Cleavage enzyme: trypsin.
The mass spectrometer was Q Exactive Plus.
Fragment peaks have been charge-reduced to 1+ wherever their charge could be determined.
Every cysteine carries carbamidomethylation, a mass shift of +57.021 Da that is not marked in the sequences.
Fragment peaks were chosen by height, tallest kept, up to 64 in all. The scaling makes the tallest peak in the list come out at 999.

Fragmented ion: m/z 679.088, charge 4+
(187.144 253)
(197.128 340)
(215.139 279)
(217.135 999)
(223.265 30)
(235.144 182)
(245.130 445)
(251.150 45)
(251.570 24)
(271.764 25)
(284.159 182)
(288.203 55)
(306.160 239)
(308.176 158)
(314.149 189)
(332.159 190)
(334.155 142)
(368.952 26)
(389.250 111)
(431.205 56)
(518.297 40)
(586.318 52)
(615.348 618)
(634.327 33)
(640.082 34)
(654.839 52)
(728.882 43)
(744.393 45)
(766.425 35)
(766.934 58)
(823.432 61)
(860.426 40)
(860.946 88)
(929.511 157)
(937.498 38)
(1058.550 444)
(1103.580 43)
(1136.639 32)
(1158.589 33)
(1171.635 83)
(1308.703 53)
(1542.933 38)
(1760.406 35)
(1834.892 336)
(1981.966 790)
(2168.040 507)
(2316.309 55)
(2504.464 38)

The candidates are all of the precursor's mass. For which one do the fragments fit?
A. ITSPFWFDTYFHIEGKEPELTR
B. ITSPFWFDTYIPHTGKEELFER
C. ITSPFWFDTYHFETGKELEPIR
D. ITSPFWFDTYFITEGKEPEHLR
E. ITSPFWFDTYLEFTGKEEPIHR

Option A. Compare the matched b and y ions: 16 for A, 5 for B, 8 for C, 8 for D and 5 for E.

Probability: 99%
Ions assigned:
389.250,y3
518.297,y4
615.348,y5
308.176,y5^2+
744.393,y6
929.511,y8
1058.550,y9
1171.635,y10
586.318,y10^2+
1308.703,y11
654.839,y11^2+
860.426,y14^2+
1834.892,y15
1981.966,y16
2168.040,y17
215.139,b2
197.128,b2-18
284.159,b3-18
187.144,a2
217.135,internal PF-28
245.130,internal PF
251.150,internal HI
306.160,internal FW-28
314.149,internal SPF-18
332.159,internal SPF
334.155,internal FW
431.205,internal PFW